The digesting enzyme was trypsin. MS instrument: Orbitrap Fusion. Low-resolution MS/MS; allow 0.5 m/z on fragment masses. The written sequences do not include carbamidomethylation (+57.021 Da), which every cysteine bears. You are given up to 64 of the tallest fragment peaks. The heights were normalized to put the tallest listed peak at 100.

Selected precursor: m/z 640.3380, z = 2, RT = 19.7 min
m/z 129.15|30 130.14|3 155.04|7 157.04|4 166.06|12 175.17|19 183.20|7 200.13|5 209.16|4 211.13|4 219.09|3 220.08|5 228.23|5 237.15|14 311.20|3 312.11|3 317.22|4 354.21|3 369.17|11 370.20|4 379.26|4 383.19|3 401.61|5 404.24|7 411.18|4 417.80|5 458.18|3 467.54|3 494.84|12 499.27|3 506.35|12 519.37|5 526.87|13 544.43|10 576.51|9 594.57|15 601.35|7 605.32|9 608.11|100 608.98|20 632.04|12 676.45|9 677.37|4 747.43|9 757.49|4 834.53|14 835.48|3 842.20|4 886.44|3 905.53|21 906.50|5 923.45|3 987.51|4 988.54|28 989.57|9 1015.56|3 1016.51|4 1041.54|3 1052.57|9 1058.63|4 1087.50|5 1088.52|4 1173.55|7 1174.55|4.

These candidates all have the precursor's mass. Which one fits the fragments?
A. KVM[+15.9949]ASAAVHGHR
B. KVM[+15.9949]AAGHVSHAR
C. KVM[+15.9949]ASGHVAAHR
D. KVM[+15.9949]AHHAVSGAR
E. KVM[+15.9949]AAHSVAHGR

A, that is, KVM[+15.9949]ASAAVHGHR.

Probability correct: 0.99
Identified fragments: y1+ 175.17; b2-NH3+ 211.13; b2+ 228.23; y3+ 369.17; y8++ 417.80; y4+ 506.35; y10++ 526.87; b11-H2O++ 544.43; y11++ 576.51; y5+ 605.32; y6+ 676.45; y6+ isotope 677.37; y7+ 747.43; b8-NH3+ 757.49; y8+ 834.53; y8+ isotope 835.48; y9+ 905.53; y9+ isotope 906.50; y10+ 1052.57; b11-H2O+ 1087.50